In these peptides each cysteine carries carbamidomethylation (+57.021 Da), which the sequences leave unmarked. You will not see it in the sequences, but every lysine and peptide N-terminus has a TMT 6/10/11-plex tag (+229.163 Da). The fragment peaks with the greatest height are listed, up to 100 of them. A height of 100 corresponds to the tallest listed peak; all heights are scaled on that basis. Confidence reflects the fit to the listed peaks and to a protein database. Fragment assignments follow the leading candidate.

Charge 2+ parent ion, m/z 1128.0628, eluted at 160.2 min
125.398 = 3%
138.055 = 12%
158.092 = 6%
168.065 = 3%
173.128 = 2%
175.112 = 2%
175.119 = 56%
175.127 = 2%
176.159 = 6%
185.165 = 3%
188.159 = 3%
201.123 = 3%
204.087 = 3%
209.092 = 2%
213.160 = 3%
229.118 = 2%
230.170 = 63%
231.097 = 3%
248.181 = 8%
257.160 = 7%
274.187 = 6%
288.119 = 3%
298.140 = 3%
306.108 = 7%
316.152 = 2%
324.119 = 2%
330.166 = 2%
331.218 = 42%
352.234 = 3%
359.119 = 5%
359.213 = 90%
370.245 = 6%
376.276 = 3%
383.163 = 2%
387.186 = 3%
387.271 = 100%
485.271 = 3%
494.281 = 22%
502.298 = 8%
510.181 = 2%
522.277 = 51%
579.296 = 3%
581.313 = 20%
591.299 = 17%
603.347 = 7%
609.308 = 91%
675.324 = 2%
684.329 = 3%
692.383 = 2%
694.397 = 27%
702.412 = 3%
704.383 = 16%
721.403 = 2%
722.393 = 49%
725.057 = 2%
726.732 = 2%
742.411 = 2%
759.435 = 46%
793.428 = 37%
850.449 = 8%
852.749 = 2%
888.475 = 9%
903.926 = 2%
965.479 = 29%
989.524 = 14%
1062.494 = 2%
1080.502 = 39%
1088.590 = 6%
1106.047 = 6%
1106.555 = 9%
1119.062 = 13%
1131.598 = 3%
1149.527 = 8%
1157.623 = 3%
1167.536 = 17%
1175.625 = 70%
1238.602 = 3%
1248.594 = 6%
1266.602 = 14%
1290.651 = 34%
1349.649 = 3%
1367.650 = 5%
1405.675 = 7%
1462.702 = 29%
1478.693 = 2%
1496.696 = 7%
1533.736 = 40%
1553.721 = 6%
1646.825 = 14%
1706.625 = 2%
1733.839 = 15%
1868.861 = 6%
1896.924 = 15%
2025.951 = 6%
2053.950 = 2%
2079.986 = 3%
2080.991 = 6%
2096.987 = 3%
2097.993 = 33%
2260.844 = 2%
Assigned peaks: 175.119 (y1 +R); 274.187 (y2 +V); 387.271 (y3 +L); 502.298 (y4 +D); 603.347 (y5 +T); 702.412 (y6 +V); 759.435 (y7 +G); 888.475 (y8 +E); 989.524 (y9 +T); 1088.590 (y10 +V); 1175.625 (y11 +S); 1290.651 (y12 +D); 1405.675 (y13 +D); 1462.702 (y14 +G); 1533.736 (y15 +A); 1646.825 (y16 +I); 1733.839 (y17 +S); 1896.924 (y18 +Y); 359.213 (b1 +E); 522.277 (b2 +Y); 609.308 (b3 +S); 722.393 (b4 +I); 793.428 (b5 +A); 850.449 (b6 +G); 965.479 (b7 +D); 1080.502 (b8 +D); 1167.536 (b9 +S); 1266.602 (b10 +V); 1367.650 (b11 +T); 1496.696 (b12 +E); 1553.721 (b13 +G); 1868.861 (b16 +VTD); 158.092 (y1-NH3); 257.160 (y2-NH3); 370.245 (y3-NH3); 485.271 (y4-NH3); 742.411 (y7-NH3); 1157.623 (y11-H2O); 591.299 (b3-H2O); 704.383 (b4-H2O); 1062.494 (b8-H2O); 1149.527 (b9-H2O); 1248.594 (b10-H2O); 1349.649 (b11-H2O); 1478.693 (b12-H2O); 331.218 (a1); 494.281 (a2); 581.313 (a3); 694.397 (a4); 1238.602 (a10); 1119.062 (parent-H2O 2+); 173.128 (internal SI-CO); 185.165 (internal LV-CO); 201.123 (internal SI); 213.160 (internal LV); 229.118 (internal DL); 231.097 (internal TE); 288.119 (internal TEG); 298.140 (internal VTD-H2O); 316.152 (internal VTD); 330.166 (internal VTE); 359.119 (internal AGDD); 387.186 (internal VTEG); 230.170 (tag ion)
ID: EYSIAGDDSVTEGVTDLVR
Probability correct: 0.99
Mods: only the fixed ones | Monoisotopic mass: 2254.1168 Da | Error: -2.5 ppm | Bonds covered: 18 of 18 | Protein: Small G protein signaling modulator 3 (SGSM3, Q96HU1) | Protein's organism: Homo sapiens | Neutral mass: 2254.111 Da | Order taken from the database: none

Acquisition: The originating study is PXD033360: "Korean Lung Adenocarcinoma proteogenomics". The sample was sourced from Homo sapiens. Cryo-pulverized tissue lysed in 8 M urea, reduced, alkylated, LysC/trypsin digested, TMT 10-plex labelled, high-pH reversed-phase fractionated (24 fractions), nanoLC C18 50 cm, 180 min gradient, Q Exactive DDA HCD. Sample conditions: material: lung tissue; clinical group: never-smoker lung adenocarcinoma without EGFR or ALK alteration; extract: tryptic peptides, high-pH reversed-phase fraction, global proteome; fraction: 11. Digestion protease: trypsin. The instrument was Q Exactive, and the fragmentation method was HCD.